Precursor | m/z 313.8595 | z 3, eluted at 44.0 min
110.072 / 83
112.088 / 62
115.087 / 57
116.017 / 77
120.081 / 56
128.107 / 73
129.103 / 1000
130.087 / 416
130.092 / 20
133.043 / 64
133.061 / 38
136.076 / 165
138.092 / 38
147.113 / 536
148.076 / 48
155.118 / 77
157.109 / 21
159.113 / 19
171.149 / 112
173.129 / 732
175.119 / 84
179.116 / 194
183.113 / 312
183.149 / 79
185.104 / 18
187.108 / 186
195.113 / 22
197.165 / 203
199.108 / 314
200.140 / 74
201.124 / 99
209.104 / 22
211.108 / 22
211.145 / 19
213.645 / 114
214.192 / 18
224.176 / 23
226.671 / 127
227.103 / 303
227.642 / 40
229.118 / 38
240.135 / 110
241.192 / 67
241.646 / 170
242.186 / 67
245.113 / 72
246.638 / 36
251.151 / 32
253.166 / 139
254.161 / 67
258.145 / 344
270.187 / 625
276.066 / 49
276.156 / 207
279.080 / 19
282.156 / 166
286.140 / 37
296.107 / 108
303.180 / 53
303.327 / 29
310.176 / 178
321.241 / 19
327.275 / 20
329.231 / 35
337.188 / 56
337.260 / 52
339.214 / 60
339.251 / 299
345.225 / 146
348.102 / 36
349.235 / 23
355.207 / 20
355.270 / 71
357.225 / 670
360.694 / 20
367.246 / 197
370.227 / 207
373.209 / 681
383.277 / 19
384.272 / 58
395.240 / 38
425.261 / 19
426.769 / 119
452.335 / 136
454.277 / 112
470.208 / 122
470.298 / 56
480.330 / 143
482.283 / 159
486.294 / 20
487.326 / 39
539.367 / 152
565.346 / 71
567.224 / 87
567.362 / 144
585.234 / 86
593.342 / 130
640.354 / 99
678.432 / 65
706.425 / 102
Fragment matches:
- 147.113: y1 +K
- 276.156: y2 +E
- 373.209: y3 +P
- 187.108: y3++
- 486.294: y4 +L
- 370.227: y6++ +RP
- 426.769: y7++ +L
- 201.124: b2 +SL
- 357.225: b3 +R
- 179.116: b3++
- 454.277: b4 +P
- 227.642: b4++
- 567.362: b5 +L
- 129.103: y1-H2O
- 130.087: y1-NH3
- 258.145: y2-H2O
- 183.113: b2-H2O
- 339.214: b3-H2O
- 173.129: a2
- 329.231: a3
- 539.367: a5
- 367.246: int LRP
- 480.330: int LRPL
- 112.088: Imm-R-NH3
What it could be:
#1 SLRPLPEK, 0.99
PTMs: none
Mass error: +1.9 ppm
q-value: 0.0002
Residues the ladder does not order: none

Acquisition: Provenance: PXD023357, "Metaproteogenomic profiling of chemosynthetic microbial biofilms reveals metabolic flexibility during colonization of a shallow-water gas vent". Conditions of this sample: organism: microbial mat metagenome (Epsilon- and Gammaproteobacteria); material: filamentous microbial biofilm; setting: shallow-water marine gas vent, about 3 m depth; extract: total protein, Laemmli buffer and urea, in-gel trypsin digest; method: label-free nanoLC-MS/MS, C18, Q Exactive HF, data-dependent acquisition. enzyme=trypsin.